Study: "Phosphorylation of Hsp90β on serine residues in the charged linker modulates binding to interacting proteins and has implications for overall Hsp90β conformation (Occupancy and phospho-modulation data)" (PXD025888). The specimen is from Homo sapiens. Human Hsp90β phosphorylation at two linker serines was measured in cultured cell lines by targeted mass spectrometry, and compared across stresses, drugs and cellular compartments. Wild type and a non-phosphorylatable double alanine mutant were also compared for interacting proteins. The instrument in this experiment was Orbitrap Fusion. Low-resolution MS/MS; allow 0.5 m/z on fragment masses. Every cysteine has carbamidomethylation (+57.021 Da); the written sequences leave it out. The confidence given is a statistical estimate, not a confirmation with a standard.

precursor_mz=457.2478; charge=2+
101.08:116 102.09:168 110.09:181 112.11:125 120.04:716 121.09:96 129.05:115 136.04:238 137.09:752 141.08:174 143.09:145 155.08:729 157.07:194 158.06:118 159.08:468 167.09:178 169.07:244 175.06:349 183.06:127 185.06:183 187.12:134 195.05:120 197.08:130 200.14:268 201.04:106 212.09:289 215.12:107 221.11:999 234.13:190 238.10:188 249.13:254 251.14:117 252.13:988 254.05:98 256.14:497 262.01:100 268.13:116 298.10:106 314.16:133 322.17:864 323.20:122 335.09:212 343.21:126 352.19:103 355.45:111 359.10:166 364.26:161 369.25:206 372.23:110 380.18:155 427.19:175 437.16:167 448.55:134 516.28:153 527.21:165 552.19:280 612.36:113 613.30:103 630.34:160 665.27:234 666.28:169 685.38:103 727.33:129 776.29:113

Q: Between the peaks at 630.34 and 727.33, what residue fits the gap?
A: It works out to 96.99, which fits proline (P) (residue mass 97.05).

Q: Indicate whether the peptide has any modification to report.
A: Yes. On the peptide: a heavy SILAC label on K8.

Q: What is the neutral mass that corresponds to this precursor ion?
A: With 1.00728 as the proton mass, (m/z − 1.00728) × 2 = 912.481 Da.

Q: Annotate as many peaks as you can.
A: 155.08: y1 +K[Label:13C(6)15N(2)]; 369.25: y3 +IT; 516.28: y4 +F; 630.34: y5 +N; 727.33: y6 +P; 187.12: b2 +EG; 137.09: y1-H2O; 352.19: y3-NH3; 169.07: b2-H2O; 380.18: b4-H2O; 527.21: b5-H2O; 102.09: a1; 159.08: a2; 256.14: y2 or a3; 120.04: Imm-F

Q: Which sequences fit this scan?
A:
1) EGPNFITK[Label:13C(6)15N(2)] | confident